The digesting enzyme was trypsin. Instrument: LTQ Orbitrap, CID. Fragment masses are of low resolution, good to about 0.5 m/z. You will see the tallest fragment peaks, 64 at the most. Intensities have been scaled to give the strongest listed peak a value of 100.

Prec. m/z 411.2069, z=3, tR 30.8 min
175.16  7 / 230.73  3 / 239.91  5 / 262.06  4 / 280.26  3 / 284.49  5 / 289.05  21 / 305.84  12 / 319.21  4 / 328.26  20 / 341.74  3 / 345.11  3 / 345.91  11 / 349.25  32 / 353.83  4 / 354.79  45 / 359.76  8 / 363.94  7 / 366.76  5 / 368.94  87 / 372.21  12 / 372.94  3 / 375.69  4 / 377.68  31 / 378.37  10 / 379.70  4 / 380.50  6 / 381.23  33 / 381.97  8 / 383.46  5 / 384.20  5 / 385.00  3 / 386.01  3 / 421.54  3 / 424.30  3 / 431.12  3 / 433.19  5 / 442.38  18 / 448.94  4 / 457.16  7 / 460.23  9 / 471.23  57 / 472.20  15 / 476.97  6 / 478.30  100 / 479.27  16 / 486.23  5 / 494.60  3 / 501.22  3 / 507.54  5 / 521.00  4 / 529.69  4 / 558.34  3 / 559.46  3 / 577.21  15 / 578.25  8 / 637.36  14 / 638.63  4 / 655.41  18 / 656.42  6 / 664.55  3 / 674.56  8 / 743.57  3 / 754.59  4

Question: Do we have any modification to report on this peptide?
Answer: None to report.

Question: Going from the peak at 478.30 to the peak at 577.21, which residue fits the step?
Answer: Observed difference: 98.91. Matching residue: valine (V). Residue mass: 99.07.

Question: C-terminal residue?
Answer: It is arginine (R).

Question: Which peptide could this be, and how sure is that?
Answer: RAGGEPSVESSR
Confidence: secure

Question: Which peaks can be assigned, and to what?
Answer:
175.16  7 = ? / 230.73  3 = ? / 239.91  5 = ? / 262.06  4 = ? / 280.26  3 = ? / 284.49  5 = ? / 289.05  21 = ? / 305.84  12 = ? / 319.21  4 = ? / 328.26  20 = b7++ / 341.74  3 = ? / 345.11  3 = ? / 345.91  11 = ? / 349.25  32 = y3 / 353.83  4 = ? / 354.79  45 = ? / 359.76  8 = ? / 363.94  7 = ? / 366.76  5 = ? / 368.94  87 = b8-H2O++ / 372.21  12 = y7-H2O++ / 372.94  3 = ? / 375.69  4 = ? / 377.68  31 = b8++ / 378.37  10 = ? / 379.70  4 = ? / 380.50  6 = ? / 381.23  33 = y7++ / 381.97  8 = ? / 383.46  5 = ? / 384.20  5 = ? / 385.00  3 = ? / 386.01  3 = ? / 421.54  3 = ? / 424.30  3 = ? / 431.12  3 = ? / 433.19  5 = ? / 442.38  18 = b9++ / 448.94  4 = ? / 457.16  7 = ? / 460.23  9 = y4-H2O / 471.23  57 = b5 / 472.20  15 = b5 M+1 / 476.97  6 = ? / 478.30  100 = y4 / 479.27  16 = y4 M+1 / 486.23  5 = ? / 494.60  3 = ? / 501.22  3 = ? / 507.54  5 = ? / 521.00  4 = ? / 529.69  4 = ? / 558.34  3 = ? / 559.46  3 = ? / 577.21  15 = y5 / 578.25  8 = y5 M+1 / 637.36  14 = b7-H2O / 638.63  4 = ? / 655.41  18 = b7 / 656.42  6 = b7 M+1 / 664.55  3 = ? / 674.56  8 = ? / 743.57  3 = ? / 754.59  4 = ?

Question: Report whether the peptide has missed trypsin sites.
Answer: Missed after R1; count 1.